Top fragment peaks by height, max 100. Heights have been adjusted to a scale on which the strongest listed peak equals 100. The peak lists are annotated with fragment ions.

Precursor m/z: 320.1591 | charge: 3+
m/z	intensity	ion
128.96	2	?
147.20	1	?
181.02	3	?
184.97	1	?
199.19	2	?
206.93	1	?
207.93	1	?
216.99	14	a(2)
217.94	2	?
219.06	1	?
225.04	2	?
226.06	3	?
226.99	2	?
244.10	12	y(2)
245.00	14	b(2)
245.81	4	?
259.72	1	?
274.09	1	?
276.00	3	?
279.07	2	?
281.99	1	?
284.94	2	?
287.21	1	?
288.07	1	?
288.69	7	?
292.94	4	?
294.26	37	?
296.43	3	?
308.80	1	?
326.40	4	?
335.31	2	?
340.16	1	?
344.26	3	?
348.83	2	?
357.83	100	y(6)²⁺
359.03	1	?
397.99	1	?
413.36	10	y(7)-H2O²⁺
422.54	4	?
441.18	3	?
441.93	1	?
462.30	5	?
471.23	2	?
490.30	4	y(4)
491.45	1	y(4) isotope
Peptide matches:
  DESHFVPK | 99%
Formula: C43H63N11O14 | Error: -0.1 ppm | Share of listed intensity explained: 56% | Cleavages seen: 3 of 7 | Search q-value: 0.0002 | Species: Schizosaccharomyces pombe | Precursor neutral mass: 957.455 Da

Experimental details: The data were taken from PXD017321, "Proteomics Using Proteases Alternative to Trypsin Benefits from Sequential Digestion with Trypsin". The sample originates from Schizosaccharomyces pombe OY26. Recorded for this sample: strain: oy26; material: whole cell lysate; extract: in-gel digest with AspN. Peptides were generated by digestion with Asp-N. Fragmentation: CID; instrument: LTQ Orbitrap Elite. MS2 resolution: low (0.5 m/z tolerance).